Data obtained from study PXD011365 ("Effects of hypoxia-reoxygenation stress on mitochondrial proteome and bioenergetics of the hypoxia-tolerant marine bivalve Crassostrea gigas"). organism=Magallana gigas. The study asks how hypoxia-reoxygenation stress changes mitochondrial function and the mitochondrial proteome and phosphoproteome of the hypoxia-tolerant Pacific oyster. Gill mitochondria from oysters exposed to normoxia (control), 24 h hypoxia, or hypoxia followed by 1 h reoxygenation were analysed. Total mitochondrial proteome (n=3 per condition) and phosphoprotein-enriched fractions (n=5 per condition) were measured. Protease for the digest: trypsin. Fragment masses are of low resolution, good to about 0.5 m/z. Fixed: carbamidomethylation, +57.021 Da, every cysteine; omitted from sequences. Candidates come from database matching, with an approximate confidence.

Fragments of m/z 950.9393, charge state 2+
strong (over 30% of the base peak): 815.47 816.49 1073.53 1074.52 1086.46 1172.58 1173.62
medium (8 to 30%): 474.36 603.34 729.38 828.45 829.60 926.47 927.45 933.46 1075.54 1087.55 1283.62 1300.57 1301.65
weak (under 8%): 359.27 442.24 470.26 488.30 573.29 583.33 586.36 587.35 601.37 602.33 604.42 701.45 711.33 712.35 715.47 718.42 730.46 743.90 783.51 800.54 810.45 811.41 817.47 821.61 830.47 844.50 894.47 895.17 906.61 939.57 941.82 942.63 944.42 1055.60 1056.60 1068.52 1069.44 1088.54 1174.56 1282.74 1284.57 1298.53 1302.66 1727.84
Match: IEDGWQVEEPDEWLR
Confidence: 99%
Runners-up: nothing close
Theoretical neutral mass: 1899.8639 Da
Ion assignments: 474.36 y3, 573.29 a5, 583.33 b5-H2O, 586.36 y4-NH3, 601.37 b5, 602.33 b5 iso1, 603.34 y4, 604.42 y4 iso1, 711.33 b6-H2O, 712.35 b6-NH3, 718.42 y5, 729.38 b6, 730.46 b6 iso1, 743.90 y11 2+, 810.45 b7-H2O, 811.41 b7-NH3, 815.47 y6, 816.49 y6 iso1, 828.45 b7, 829.60 b7 iso1, 894.47 y14 2+, 926.47 y7-H2O, 939.57 b8-H2O, 944.42 y7, 1055.60 y8-H2O, 1056.60 y8-NH3, 1068.52 b9-H2O, 1069.44 b9-NH3, 1073.53 y8, 1074.52 y8 iso1, 1086.46 b9, 1087.55 b9 iso1, 1172.58 y9, 1173.62 y9 iso1, 1282.74 y10-H2O, 1283.62 y10-NH3, 1284.57 y10-NH3 iso1, 1298.53 b11, 1300.57 y10, 1301.65 y10 iso1